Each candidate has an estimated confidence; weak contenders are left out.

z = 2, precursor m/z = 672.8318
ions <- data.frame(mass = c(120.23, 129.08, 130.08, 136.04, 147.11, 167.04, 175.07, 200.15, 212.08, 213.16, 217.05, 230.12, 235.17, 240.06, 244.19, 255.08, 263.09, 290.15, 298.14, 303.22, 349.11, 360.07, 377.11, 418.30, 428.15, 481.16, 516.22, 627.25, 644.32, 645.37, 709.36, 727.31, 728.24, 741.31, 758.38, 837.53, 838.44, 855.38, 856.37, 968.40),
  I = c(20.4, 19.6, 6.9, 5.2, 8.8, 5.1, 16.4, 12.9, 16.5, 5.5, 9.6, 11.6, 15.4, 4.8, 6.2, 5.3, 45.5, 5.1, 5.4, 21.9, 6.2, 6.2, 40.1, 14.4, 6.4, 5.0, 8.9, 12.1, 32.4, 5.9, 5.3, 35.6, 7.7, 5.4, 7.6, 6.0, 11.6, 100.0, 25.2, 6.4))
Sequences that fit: {"FDNLPNPEDRK": "99%"}
Modifications: none
Chemical formula: C58H89N17O20
Precursor mass error: +1.5 ppm
Matched intensity: 67%
Protein: Serotransferrin (TF, Q29443)
Measured neutral mass: 1343.649 Da
Cleavage: one end was not made by the enzyme
Fragment annotation: {"y(1)": 147.11, "y(2)": 303.22, "y(3)": 418.30, "y(5)": 644.32, "y(6)": 758.38, "y(7)": 855.38, "y(7)²⁺": 428.15, "y(8)": 968.40, "b(2)": 263.09, "b(3)": 377.11, "y(1)-H2O": 129.08, "y(5)-NH3": 627.25, "y(6)-NH3": 741.31, "y(7)-H2O": 837.53, "y(7)-NH3": 838.44, "b(3)-NH3": 360.07, "a(2)": 235.17, "a(3)": 349.11, "y(5)+i": 645.37, "y(7)+i": 856.37}

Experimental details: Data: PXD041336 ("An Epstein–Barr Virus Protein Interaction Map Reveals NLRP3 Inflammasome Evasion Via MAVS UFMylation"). This sample is of Homo sapiens origin. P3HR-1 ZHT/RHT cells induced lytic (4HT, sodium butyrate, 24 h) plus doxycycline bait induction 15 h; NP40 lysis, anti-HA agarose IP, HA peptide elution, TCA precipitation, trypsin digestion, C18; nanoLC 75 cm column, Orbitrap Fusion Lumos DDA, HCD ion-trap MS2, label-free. Conditions of this sample: strain: P3HR-1 ZHT/RHT (Burkitt lymphoma B cell line, type II EBV); material: cells; genotype: doxycycline-inducible HA-tagged EBV ORF; treatment: lytic induction (4-hydroxytamoxifen 400 nM and sodium butyrate 500 µM) plus doxycycline 5 µg/ml bait induction; time: 24 h lytic induction, 15 h doxycycline; medium: RPMI-1640 with 10% FBS; extract: anti-HA affinity purification, HA peptide elution. The proteins had been digested by trypsin. Peptides were fragmented with HCD and the spectra were recorded on Orbitrap Fusion Lumos. Low-resolution MS/MS; allow 0.5 m/z on fragment masses.